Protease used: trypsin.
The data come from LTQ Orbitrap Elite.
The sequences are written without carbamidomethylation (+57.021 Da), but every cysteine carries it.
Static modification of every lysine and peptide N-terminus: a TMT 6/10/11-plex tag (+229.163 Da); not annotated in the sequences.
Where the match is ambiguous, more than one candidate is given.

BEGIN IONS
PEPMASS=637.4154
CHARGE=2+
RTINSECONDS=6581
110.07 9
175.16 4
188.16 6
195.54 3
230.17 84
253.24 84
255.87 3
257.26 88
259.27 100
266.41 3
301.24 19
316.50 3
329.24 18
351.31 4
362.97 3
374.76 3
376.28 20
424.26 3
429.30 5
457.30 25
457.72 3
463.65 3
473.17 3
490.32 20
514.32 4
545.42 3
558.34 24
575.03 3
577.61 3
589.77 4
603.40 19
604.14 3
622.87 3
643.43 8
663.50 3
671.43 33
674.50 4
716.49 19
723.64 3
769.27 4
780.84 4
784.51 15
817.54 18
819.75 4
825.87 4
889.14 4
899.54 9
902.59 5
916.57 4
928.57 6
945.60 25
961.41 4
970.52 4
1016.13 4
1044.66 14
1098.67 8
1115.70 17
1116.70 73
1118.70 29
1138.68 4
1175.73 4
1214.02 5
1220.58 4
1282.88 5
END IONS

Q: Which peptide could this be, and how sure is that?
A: {"VQTLINK": "99%"}

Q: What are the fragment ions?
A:
- tag ion, 230.17
- a1, 301.24
- b1, 329.24
- y1, 376.28
- a2, 429.30
- b2, 457.30
- y2, 490.32
- b3, 558.34
- y3, 603.40
- a4, 643.43
- b4, 671.43
- y4, 716.49
- b5, 784.51
- y5, 817.54
- y6-NH3, 928.57
- y6, 945.60